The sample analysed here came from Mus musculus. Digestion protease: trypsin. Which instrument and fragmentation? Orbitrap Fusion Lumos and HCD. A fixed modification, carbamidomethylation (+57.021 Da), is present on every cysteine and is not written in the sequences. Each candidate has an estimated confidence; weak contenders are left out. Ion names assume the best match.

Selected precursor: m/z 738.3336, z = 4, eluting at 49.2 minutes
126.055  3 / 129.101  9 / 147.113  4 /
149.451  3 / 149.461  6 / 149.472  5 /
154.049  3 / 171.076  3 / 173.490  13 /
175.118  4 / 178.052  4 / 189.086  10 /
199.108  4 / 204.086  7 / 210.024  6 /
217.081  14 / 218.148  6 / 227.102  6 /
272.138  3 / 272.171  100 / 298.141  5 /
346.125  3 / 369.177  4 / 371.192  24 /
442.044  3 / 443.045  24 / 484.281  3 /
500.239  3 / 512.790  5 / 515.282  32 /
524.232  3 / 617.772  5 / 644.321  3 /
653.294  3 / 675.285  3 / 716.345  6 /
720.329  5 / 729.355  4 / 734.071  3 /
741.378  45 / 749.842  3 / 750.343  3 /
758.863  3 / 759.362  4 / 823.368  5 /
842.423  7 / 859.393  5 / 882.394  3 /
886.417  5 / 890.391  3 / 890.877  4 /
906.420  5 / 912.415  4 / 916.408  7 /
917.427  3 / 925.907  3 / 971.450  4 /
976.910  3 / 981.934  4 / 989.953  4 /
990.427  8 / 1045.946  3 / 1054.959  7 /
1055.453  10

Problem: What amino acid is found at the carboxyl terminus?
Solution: K, that is, lysine.

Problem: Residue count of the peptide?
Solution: 27 residues.

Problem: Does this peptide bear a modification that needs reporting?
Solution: The answer is no.

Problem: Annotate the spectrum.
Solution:
| m/z | ion |
|---|---|
| 129.101 | y1-H2O |
| 147.113 | y1 |
| 189.086 | a2 |
| 199.108 | internal TP |
| 217.081 | b2 |
| 218.148 | y2 |
| 227.102 | internal PE |
| 298.141 | internal EPA |
| 346.125 | b3 |
| 369.177 | internal PAEA |
| 371.192 | y7++ |
| 515.282 | y5 |
| 524.232 | internal PEPAE |
| 617.772 | b11++ |
| 644.321 | y6 |
| 653.294 | b12++ |
| 716.345 | b6 |
| 734.071 | precursor-NH3++++ |
| 741.378 | y7 |
| 823.368 | y15++ |
| 842.423 | y8 |
| 886.417 | b8-H2O |
| 890.391 | b16++ |
| 916.408 | y17++ |
| 925.907 | b17++ |
| 990.427 | b18++ |
| 1045.946 | b19-H2O++ |
| 1054.959 | b19++ |
| 1055.453 | b19++ 13C |

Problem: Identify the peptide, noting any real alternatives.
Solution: SEEEKLSTSQDAACKDAEETPEPAEAK
Confidence in the match: 99%

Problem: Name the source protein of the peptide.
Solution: Serine/threonine-protein phosphatase 6 regulatory subunit 3 (Ppp6r3, Q922D4), residues 788 to 814.

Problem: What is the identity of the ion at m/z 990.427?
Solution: The signal at m/z 990.427 is annotated b18++: the first 18 residues (SEEEKLSTSQDAACKDAE), charge 2+.

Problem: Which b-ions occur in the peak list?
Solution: b2, b3, b6, b11, b12, b16, b17, b18 and b19.

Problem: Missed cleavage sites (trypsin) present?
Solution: Yes, 2: after K5 and K15.